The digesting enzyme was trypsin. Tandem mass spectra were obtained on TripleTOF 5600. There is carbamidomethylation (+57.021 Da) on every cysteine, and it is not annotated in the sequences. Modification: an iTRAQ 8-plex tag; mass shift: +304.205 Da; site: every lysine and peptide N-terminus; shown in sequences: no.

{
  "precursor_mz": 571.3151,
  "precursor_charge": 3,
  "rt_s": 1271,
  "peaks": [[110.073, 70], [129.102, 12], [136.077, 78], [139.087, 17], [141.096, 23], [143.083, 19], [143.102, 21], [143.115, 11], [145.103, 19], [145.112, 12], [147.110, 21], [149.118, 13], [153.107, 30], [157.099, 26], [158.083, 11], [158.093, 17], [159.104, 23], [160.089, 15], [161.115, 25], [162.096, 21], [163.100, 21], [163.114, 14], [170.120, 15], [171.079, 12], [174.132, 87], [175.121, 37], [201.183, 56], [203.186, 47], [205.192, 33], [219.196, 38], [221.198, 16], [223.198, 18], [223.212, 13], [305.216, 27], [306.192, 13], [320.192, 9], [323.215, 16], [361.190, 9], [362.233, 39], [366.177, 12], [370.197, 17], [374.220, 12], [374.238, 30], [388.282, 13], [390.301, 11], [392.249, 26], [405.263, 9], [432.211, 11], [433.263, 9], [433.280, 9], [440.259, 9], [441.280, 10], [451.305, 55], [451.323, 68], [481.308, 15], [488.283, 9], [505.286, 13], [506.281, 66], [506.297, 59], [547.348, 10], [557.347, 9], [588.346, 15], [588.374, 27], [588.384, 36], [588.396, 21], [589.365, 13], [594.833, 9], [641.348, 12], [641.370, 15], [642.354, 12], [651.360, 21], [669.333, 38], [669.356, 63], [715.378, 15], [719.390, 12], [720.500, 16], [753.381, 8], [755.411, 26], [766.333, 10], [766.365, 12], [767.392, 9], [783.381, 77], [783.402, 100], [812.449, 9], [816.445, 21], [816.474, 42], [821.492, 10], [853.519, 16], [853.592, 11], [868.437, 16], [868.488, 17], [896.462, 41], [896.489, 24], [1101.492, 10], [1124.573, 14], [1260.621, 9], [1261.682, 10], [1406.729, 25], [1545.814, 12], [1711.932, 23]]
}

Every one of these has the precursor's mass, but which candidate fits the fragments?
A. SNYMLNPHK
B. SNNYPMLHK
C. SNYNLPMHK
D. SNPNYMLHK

Best fit: C

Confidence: 0.99
Marked peaks: 451.323 -> y1+, 588.374 -> y2+, 816.474 -> y4+, 392.249 -> b1+, 506.281 -> b2+, 669.356 -> b3+, 783.402 -> b4+, 896.489 -> b5+, 1124.573 -> b7+, 488.283 -> b2-H2O+, 766.365 -> b4-NH3+, 641.348 -> a3+, 868.488 -> a5+, 110.073 -> imm. H, 136.077 -> imm. Y, 305.216 -> cleaved tag